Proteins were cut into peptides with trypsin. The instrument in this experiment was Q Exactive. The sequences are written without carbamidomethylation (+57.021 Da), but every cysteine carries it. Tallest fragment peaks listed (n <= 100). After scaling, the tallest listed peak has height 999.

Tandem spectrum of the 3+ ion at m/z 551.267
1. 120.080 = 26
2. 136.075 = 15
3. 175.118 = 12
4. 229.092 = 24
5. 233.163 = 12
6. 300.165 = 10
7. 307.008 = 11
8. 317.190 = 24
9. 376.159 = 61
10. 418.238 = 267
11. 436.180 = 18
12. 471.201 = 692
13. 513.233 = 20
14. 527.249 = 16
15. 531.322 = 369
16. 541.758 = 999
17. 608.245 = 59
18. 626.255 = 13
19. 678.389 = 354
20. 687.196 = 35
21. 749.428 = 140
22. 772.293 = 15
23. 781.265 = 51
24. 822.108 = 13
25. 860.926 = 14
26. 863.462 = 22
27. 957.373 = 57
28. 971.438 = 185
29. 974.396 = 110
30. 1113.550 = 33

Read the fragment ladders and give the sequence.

For precursor m/z 551.267 and charge 3+: neutral mass 1650.779 Da.

y series, reading in from the C-terminus, initial value water plus a proton (19.018):
y1 175.118: +156.100 = R
y3 317.190: +142.072 = a mass that would fit A + A
y4 418.238: +101.048 = T
y5 531.322: +113.084 = L/I
y6 678.389: +147.067 = F
y7 749.428: +71.039 = A
y8 863.462: +114.034 = N
Whole peptide (MH+) minus the last y ion: 788.32 = residues not identified by this step

From a start of one proton (1.007), the b ions read from the N-terminal end:
b2 229.092: +228.085 = a gap (could be M + P, or N + N, in either order)
b3 376.159: +147.067 = F
b5 626.255: +250.096 = a gap (could be S + Y, in either order)
b ion 974.396: +348.141 = residues not identified by this step

b 626.255 plus y 863.462 differs from the neutral mass plus two protons by 163.08 = Y

These steps get as far as <gap 228.085>F<gap 250.096>YNAFLT<gap 142.072>R, leaving the gaps open. Read L as L or I.

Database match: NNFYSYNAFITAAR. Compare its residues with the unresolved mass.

NN weighs 228.086, for the gap of 228.085.
YS weighs 250.095, for the gap of 250.096.
AA weighs 142.074, for the gap of 142.072.
The peptide's calculated mass is 1650.779 Da.

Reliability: 0.99
Peak assignments: {"y(1)": 175.118, "y(3)": 317.190, "y(4)": 418.238, "y(5)": 531.322, "y(6)": 678.389, "y(7)": 749.428, "y(8)": 863.462, "b(2)": 229.092, "b(3)": 376.159, "b(5)": 626.255, "b(8)": 974.396, "y(3)-17": 300.165, "b(5)-18": 608.245, "b(6)-17": 772.293, "b(8)-17": 957.373, "internal SYNA": 436.180, "imm. F": 120.080, "imm. Y": 136.075}